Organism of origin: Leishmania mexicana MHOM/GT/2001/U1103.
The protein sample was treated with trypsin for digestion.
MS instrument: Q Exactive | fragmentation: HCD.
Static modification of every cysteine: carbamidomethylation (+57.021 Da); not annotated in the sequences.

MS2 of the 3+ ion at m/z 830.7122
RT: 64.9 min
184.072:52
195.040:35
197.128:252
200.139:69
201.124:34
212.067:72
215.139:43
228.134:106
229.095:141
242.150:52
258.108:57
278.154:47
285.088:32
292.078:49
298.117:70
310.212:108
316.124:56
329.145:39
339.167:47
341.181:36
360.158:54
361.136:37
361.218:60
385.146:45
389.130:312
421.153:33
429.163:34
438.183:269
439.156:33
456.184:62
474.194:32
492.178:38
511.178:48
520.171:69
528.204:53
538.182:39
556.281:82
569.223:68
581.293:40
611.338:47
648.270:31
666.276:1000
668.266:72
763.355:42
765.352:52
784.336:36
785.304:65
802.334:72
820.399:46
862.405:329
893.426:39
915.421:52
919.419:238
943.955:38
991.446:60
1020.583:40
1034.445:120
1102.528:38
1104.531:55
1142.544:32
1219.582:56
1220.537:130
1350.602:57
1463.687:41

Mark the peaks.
{"197.128": "internal PV", "200.139": "internal IN-CO", "212.067": "b2-NH3", "228.134": "internal IN", "229.095": "b2", "242.150": "internal LQ", "258.108": "internal QE", "278.154": "y2", "292.078": "internal MC", "298.117": "b3-H2O", "316.124": "b3", "329.145": "internal AQE", "385.146": "b4-H2O", "389.130": "internal PMC", "421.153": "y3-NH3", "438.183": "y3", "456.184": "b5-H2O", "474.194": "b5", "520.171": "internal PMCM", "528.204": "b6-NH3", "569.223": "y4", "666.276": "y5", "765.352": "y6", "784.336": "b8-H2O", "785.304": "b8-NH3", "802.334": "b8", "862.405": "y7", "915.421": "b9", "919.419": "y8", "1034.445": "y9", "1142.544": "b11", "1220.537": "y10"}

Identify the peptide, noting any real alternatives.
{"NNSSAAQEINLQWDGPVPMCMK": 0.99}

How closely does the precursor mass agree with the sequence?
Since the calculated m/z is 830.7119, the error works out to +0.4 ppm.

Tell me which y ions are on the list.
y2, y3, y4, y5, y6, y7, y8, y9 and y10.

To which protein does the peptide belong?
Paraflagellar rod component (LMXM_36_4230, E9ATK7), residues 296 to 317.

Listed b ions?
b2, b3, b5, b8, b9 and b11.